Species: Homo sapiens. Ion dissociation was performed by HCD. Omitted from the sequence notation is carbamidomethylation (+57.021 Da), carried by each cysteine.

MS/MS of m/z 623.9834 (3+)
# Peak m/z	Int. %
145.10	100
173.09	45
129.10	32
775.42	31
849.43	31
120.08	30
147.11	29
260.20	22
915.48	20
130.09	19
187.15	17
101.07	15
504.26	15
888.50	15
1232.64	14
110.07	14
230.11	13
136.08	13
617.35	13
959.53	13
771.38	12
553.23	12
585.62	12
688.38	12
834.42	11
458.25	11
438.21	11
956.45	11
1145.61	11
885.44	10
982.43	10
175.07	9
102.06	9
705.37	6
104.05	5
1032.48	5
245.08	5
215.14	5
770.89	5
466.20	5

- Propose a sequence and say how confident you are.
  TAGVDGHSWALSAIDELK
Confidence in the match: 99%

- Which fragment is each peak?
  [(102.06, "Imm-E"), (110.07, "Imm-H"), (129.10, "y1-H2O"), (130.09, "y1-NH3"), (145.10, "a2"), (147.11, "y1"), (173.09, "b2"), (230.11, "b3"), (245.08, "int DE"), (260.20, "y2"), (504.26, "y4"), (617.35, "y5"), (688.38, "y6"), (771.38, "y14²⁺"), (775.42, "y7"), (849.43, "y16²⁺"), (888.50, "y8"), (959.53, "y9"), (982.43, "b10"), (1145.61, "y10"), (1232.64, "y11")]

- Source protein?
  Nuclear pore complex protein Nup155 (NUP155, O75694), residues 451 to 468.

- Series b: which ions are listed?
  b2, b3 and b10.

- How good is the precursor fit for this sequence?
  The error is +0.8 ppm relative to the theoretical m/z of 623.9829.